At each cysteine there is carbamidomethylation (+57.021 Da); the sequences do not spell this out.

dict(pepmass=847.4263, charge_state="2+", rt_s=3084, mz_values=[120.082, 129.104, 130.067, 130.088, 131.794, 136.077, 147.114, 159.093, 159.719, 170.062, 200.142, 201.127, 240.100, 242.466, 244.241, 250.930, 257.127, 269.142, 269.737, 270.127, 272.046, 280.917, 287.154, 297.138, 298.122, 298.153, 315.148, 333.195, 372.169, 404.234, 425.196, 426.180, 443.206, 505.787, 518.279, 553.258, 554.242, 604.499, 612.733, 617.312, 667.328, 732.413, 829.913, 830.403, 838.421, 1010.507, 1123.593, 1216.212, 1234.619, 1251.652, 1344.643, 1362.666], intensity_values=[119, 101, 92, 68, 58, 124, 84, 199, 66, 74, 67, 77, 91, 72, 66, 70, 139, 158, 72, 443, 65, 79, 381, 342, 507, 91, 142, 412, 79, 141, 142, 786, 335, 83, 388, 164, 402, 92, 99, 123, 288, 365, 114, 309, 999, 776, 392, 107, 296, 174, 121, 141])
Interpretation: QWQQLYDTLNAWK (0.99)
Modified residues: none
Species: Homo sapiens
Observed mass: 1692.838 Da
Order not shown by the fragments: Q1-W2, Y6-D7, T8-L9
Assignments: y1-H2O+ 129.104 | y1-NH3+ 130.088 | immonium Y 136.077 | y1+ 147.114 | immonium W 159.093 | QQ internal 257.127 | a2+ 287.154 | b2-H2O+ 297.138 | b2-NH3+ 298.122 | b2+ 315.148 | y2+ 333.195 | NAW internal 372.169 | y3+ 404.234 | b3-H2O+ 425.196 | b3-NH3+ 426.180 | b3+ 443.206 | y4+ 518.279 | b4-H2O+ 553.258 | b4-NH3+ 554.242 | b5-NH3+ 667.328 | y6+ 732.413 | b6-NH3+ 830.403 | p-H2O++ 838.421 | y8+ 1010.507 | y9+ 1123.593 | y10-NH3+ 1234.619 | y10+ 1251.652 | b11-NH3+ 1344.643

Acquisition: organism=Homo sapiens. Method used for fragmentation: HCD.